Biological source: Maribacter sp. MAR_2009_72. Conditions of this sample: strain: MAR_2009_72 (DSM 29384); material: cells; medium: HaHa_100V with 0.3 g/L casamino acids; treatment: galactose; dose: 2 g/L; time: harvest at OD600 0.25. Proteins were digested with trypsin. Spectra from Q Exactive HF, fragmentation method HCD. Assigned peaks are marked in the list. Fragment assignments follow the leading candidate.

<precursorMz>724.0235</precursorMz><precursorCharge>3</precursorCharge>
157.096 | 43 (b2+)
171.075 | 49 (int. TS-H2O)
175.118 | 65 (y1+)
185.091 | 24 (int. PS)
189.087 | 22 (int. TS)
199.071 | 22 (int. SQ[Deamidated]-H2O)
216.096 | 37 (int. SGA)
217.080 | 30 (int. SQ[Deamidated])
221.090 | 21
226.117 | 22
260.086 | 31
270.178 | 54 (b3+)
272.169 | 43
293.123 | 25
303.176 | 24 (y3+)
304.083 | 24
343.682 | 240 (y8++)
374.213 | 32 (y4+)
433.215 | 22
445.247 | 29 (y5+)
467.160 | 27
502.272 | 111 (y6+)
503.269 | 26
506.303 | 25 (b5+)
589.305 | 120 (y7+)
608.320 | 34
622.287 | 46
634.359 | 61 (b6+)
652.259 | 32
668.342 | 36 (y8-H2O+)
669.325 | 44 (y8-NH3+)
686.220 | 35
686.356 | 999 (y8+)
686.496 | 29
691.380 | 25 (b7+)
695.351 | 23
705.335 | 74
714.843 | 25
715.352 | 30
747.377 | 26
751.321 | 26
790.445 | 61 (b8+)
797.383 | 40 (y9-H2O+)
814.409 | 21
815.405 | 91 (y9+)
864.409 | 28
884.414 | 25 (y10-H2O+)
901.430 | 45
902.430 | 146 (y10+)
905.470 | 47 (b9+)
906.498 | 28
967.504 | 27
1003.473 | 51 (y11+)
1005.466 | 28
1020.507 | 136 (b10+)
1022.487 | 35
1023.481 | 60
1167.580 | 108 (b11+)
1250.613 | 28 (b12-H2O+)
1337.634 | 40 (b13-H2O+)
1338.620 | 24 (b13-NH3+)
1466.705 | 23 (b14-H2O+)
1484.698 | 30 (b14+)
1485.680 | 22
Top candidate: GVIVHQGVDDFTSQ[Deamidated]PSGAAGAR, 95%
Modified residues: deamidation on Q14 | Error: +1.7 ppm | Explained intensity: 76% | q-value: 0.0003 | Residues the ladder does not order: G1-V2, V4-H5, G20-A21